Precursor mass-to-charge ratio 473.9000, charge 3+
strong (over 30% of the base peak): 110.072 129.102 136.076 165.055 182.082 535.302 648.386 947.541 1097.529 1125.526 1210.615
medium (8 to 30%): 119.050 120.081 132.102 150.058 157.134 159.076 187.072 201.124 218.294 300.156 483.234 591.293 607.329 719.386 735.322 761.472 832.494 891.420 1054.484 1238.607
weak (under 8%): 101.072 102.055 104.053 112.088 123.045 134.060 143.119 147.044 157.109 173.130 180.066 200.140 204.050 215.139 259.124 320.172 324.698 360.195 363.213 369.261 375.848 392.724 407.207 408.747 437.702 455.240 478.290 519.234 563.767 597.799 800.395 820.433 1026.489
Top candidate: RYYHDRYALY (prob. 0.99)
Elemental formula: C67H90N18O17 | Calculated mass: 1418.6731 Da | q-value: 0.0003 | Protein: Ubiquitin carboxyl-terminal hydrolase 42 (USP42, Q9H9J4) | Protein positions: 1060-1069 | Protein's organism: Homo sapiens | Precursor neutral mass: 1418.678 Da | Order not shown by the fragments: R1-Y2
Peak assignments: imm. H = 110.07; imm. R-NH3 = 112.09; imm. Y = 136.08; y_1 = 182.08; b_2 = 320.17; b_6-NH3 2+ = 437.70; a_3 = 455.24; b_3 = 483.23; b_7-NH3 2+ = 519.23; b_5 = 735.32; y_6 = 800.40; b_6 = 891.42; a_7 = 1026.49; b_7 = 1054.48; a_8 = 1097.53; b_8 = 1125.53; a_9 = 1210.62; b_9 = 1238.61

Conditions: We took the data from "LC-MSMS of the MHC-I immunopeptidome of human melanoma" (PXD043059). Taxonomy: Homo sapiens. Conditions of this sample: extract: MHC class I immunoprecipitated peptides. Data were acquired on peptides that had not been treated with a protease. Acquisition instrument: orbitrap.